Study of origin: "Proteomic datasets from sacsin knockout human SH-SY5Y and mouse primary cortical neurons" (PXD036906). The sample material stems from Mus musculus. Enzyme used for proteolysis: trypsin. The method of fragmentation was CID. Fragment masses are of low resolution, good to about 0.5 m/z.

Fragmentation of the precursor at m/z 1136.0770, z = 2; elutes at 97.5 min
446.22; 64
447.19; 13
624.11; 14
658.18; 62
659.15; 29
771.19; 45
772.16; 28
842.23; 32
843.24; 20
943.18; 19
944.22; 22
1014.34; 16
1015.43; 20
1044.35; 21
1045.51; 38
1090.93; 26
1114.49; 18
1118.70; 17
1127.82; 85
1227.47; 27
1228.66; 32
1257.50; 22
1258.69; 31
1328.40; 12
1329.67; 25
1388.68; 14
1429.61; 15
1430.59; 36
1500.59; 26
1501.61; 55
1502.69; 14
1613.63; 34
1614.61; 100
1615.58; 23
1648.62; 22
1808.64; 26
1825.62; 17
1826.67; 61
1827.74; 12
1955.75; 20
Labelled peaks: 446.22 (y_4), 658.18 (y_6 +PD), 1044.35 (y_9 +C[Carbamidomethyl]LL), 1257.50 (y_11 +NV), 1328.40 (y_12 +A), 1429.61 (y_13 +T), 624.11 (b_3 +[TMT6plex]-SFC[Carbamidomethyl]), 842.23 (b_5 +FA), 943.18 (b_6 +T), 1014.34 (b_7 +A), 1227.47 (b_9 +NV), 1613.63 (b_12 +C[Carbamidomethyl]LL), 1825.62 (b_14 +PD), 1808.64 (b_14-NH3), 771.19 (b_4 or y_7), 1500.59 (y_14 or b_11), 1127.82 (precursor-NH3++), 447.19 (y_4 isotope), 659.15 (y_6 isotope), 843.24 (b_5 isotope)
Peptide matches: {"[TMT6plex]-SFC[Carbamidomethyl]FATANVC[Carbamidomethyl]LLPDSLAR": "confident, 99%"}
Mods: a TMT 6/10/11-plex tag on the N-terminus, carbamidomethylation on C3 and carbamidomethylation on C10
Molecular formula: C97[13C]4H160N25[15N]O29S2
Monoisotopic mass: 2270.1390 Da
Error: +0.2 ppm
Explained intensity: 50%
Cleavages seen: 7 of 17
Measured neutral mass: 2270.139 Da